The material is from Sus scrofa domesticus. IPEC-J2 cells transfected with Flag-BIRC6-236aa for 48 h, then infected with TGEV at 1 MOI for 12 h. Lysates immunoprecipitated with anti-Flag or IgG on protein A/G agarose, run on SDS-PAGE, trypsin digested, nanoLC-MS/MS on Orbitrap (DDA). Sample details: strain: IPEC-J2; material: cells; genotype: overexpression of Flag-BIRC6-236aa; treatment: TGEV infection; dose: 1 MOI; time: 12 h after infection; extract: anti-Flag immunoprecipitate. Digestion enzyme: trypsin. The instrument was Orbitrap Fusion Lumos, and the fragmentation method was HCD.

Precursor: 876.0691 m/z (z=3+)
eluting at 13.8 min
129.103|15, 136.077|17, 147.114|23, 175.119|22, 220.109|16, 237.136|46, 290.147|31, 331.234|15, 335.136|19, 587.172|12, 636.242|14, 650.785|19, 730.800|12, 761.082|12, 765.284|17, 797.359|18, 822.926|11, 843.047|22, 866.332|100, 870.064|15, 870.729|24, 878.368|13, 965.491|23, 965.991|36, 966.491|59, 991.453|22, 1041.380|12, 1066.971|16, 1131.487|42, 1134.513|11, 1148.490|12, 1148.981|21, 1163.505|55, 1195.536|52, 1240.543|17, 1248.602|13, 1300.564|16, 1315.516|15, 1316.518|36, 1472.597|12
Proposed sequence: VHKEC[Carbamidomethyl]C[Propionamide]HGDLLEC[Carbamidomethyl]ADDRADLAK (very weak, 35%)
Precursor neutral mass: 2625.185 Da
What each peak is: 129.103 -> y(1)-H2O, 147.114 -> y(1), 237.136 -> b(2), 331.234 -> y(3), 797.359 -> y(20) 3+, 843.047 -> y(21) 3+, 870.064 -> precursor-H2O 3+, 1066.971 -> y(18) 2+, 1131.487 -> y(19) 2+, 1134.513 -> y(10), 1148.490 -> b(19) 2+, 1148.981 -> b(19) 2+ iso1, 1195.536 -> y(20) 2+, 1240.543 -> b(21) 2+